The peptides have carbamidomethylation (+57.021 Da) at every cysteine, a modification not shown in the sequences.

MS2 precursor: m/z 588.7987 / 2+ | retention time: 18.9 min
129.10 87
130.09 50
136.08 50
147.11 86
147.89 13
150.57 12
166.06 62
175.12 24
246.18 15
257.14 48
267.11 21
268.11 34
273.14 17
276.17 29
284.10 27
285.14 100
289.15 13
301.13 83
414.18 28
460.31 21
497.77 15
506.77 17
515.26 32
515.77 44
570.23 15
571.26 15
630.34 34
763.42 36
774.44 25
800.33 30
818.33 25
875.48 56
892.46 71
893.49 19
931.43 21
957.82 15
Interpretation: FHESTDTLVK
Confidence: high, 99%
Runners-up: nothing close
Chemical formula: C52H81N13O18 | Theoretical neutral mass: 1175.5823 Da | Precursor error: +0.5 ppm | Observed mass: 1175.583 Da | Order not shown by the fragments: S4-D6
Interpreted peaks:
* 129.10 = y1-H2O
* 130.09 = y1-NH3
* 147.11 = y1
* 246.18 = y2
* 257.14 = a2
* 267.11 = internal HE
* 285.14 = b2
* 414.18 = b3
* 460.31 = y4
* 515.26 = y9(2+)
* 763.42 = y7
* 800.33 = b7-H2O
* 818.33 = b7
* 892.46 = y8
* 931.43 = b8

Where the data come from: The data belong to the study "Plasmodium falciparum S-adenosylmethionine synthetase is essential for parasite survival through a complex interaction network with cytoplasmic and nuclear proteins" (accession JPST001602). Sample conditions: organism: Plasmodium falciparum; strain: NF54; extract: streptavidin pull-down of biotinylated proteins; method: nanoLC-MS/MS Orbitrap Exploris 480 DDA positive mode. Digest: trypsin. The spectra were recorded with HCD fragmentation.